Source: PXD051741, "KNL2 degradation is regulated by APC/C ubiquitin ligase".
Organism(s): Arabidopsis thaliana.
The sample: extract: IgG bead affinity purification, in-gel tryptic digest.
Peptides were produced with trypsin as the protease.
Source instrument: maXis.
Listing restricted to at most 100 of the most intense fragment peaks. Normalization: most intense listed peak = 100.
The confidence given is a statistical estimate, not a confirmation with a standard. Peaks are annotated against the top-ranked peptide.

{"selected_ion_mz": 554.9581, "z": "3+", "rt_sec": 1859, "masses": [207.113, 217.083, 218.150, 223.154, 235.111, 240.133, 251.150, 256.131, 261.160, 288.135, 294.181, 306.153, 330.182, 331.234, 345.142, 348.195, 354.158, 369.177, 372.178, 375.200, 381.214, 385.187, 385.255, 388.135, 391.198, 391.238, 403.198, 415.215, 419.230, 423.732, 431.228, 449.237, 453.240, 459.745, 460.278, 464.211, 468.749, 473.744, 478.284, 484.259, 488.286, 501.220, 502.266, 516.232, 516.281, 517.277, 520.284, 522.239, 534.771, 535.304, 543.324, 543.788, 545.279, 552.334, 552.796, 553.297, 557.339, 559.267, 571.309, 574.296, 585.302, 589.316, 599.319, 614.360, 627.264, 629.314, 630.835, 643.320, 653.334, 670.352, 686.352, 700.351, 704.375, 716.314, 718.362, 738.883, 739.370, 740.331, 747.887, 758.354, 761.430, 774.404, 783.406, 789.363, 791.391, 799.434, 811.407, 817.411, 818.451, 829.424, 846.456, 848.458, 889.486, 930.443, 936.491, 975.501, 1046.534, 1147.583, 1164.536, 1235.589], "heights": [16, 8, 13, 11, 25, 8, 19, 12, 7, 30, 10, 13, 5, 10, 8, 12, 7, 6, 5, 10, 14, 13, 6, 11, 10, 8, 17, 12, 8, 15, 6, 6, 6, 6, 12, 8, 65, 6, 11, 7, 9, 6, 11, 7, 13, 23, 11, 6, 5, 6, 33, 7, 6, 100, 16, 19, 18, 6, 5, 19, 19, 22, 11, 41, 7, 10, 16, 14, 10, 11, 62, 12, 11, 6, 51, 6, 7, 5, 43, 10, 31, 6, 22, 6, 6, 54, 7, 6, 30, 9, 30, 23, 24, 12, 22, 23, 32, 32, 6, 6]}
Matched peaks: 218.150: y2; 331.234: y3; 460.278: y4; 589.316: y5; 718.362: y6; 846.456: y7; 423.732: y7^2; 975.501: y8; 1046.534: y9; 1147.583: y10; 574.296: y10^2; 630.835: y11^2; 704.375: y12^2; 747.887: y13^2; 783.406: y14^2; 256.131: b3; 403.198: b4; 516.281: b5; 817.411: b8; 571.309: y5-18; 700.351: y6-18; 829.424: y7-17; 415.215: y7-17^2; 738.883: y13-18^2; 739.370: y13-17^2; 774.404: y14-18^2; 385.187: b4-18; 599.319: b6-18; 670.352: b7-18; 375.200: a4; 488.286: a5; 330.182: int. SFL-18; 348.195: int. SFL; 372.178: int. EEI; 388.135: int. EEE; 419.230: int. ASFL; 449.237: int. SFLT; 501.220: int. EEEI; 516.232: int. EKEE
Matches:
#1 PASFLTAEKEEEIAK (very strong, 99%)
PTMs: none
Elemental formula: C74H119N17O26
Bonds covered: 13 of 14
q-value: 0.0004
Neutral mass: 1661.852 Da
Order not fixed by the main ion series: A14-K15